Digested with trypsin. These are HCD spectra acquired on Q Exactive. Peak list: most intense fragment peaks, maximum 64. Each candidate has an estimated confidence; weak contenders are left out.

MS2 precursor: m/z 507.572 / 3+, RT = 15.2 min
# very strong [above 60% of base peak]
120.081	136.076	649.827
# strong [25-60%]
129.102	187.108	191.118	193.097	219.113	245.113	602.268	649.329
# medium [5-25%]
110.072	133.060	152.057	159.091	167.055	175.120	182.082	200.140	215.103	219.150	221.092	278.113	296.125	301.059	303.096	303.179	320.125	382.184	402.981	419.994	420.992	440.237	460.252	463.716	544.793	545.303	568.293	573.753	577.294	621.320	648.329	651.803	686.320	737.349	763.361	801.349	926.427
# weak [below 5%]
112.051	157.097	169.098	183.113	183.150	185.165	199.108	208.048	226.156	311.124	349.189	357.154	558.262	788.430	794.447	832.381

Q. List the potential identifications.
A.
  AFVGGYYDAHHQR [0.99]

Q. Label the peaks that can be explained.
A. imm(H) at 110.07, imm(F) at 120.08, int VG-28 at 129.10, imm(Y) at 136.08, int VG at 157.10, y1 at 175.12, a2 at 191.12, int GY-28 at 193.10, b2 at 219.11, int GY at 221.09, int GGY at 278.11, y2 at 303.18, y6(2+) at 382.18, y3 at 440.24, y7(2+) at 463.72, y9(2+) at 573.75, y4 at 577.29, y10(2+) at 602.27, y5 at 648.33, y11(2+) at 651.80, y6 at 763.36, y7 at 926.43